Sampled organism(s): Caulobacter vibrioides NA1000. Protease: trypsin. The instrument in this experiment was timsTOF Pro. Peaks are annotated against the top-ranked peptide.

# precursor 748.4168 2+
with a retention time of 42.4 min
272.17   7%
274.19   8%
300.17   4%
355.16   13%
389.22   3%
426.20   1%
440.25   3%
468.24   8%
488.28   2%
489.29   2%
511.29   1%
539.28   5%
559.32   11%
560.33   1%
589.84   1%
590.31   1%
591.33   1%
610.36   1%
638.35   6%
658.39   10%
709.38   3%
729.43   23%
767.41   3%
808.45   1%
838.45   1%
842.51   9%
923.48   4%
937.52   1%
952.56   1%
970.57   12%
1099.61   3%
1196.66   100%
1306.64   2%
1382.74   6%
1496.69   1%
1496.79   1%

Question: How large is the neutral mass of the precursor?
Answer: 1494.819 Da = 2 × (m/z − 1.00728).

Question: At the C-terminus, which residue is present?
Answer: Arginine, symbol R.

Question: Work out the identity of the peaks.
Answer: 272.17 -> a2 | 274.19 -> y2 | 300.17 -> b2 | 355.16 -> internal-PEQ | 389.22 -> y3 | 468.24 -> internal-PEQI | 488.28 -> y4 | 539.28 -> internal-PEQIA | 559.32 -> y5 | 638.35 -> internal-PEQIAV | 658.39 -> y6 | 729.43 -> y7 | 767.41 -> b6 | 838.45 -> b7 | 842.51 -> y8 | 937.52 -> b8 | 952.56 -> y9-H2O | 970.57 -> y9 | 1099.61 -> y10 | 1196.66 -> y11 | 1382.74 -> y12

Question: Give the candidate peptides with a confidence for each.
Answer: LWPEQIAVAVDVR, firm

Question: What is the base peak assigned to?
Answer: The peak at m/z 1196.66 comes from y11, that is, the last 11 residues (PEQIAVAVDVR), charge 1+.

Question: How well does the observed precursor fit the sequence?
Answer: The theoretical m/z is 748.4170, which gives an error of -0.3 ppm.

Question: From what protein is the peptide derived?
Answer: 1-(5-phosphoribosyl)-5-[(5-phosphoribosylamino)methylideneamino] imidazole-4-carboxamide isomerase (hisA, Q9A230), residues 119 to 131.